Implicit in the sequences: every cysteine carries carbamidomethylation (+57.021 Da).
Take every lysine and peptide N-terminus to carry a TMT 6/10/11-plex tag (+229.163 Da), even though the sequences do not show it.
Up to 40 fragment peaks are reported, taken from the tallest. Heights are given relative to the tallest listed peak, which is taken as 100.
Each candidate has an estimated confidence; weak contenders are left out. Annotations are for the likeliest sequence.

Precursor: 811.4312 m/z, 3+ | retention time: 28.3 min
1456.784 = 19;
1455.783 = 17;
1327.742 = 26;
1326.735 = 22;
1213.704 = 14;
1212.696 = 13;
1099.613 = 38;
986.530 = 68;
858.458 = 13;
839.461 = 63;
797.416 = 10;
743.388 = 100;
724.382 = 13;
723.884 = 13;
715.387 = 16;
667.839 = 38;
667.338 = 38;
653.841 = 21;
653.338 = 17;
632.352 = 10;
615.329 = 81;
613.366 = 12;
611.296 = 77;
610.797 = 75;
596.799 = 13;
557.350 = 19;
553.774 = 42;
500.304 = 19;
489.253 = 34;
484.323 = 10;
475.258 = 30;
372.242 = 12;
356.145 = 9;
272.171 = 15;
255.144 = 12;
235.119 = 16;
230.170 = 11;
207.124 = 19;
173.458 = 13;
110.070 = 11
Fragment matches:
y2: 272.171
y4: 484.323
y5: 613.366
y7: 839.461
y8: 986.530
y9: 1099.613
y10: 1212.696
y11: 1326.735
y12: 1455.783
b2: 372.242
b3: 500.304
b4: 615.329
b5: 743.388
b7++: 489.253
b8++: 553.774
b9++: 610.797
b10++: 667.338
b11++: 723.884
b12++: 797.416
y2-NH3: 255.144
internal PH-CO: 207.124
internal PH: 235.119
internal PEE: 356.145
immonium H: 110.070
cleaved tag: 230.170
b9++ 13C: 611.296
b10++ 13C: 667.839
b11++ 13C: 724.382
y10 13C: 1213.704
y11 13C: 1327.742
y12 13C: 1456.784
Likeliest peptide: AAQDQPHENLIFPEEVLPR (very high)
Modifications: only the fixed ones
Matched intensity: 86%
Bond coverage: 13 of 18
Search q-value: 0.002
Protein: Photosystem II D2 protein (psbD, P56761)
Protein positions: 331-349
Peptide ends: one end was not made by the enzyme
Stretches of unproven order: A1-A2, P6-H7, P13-E14, V16-L17, P18-R19

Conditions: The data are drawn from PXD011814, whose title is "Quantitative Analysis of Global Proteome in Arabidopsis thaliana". Species sampled: Arabidopsis thaliana. Sample conditions: material: seedling. Protease: trypsin. Instrument: Q Exactive; fragmentation: HCD.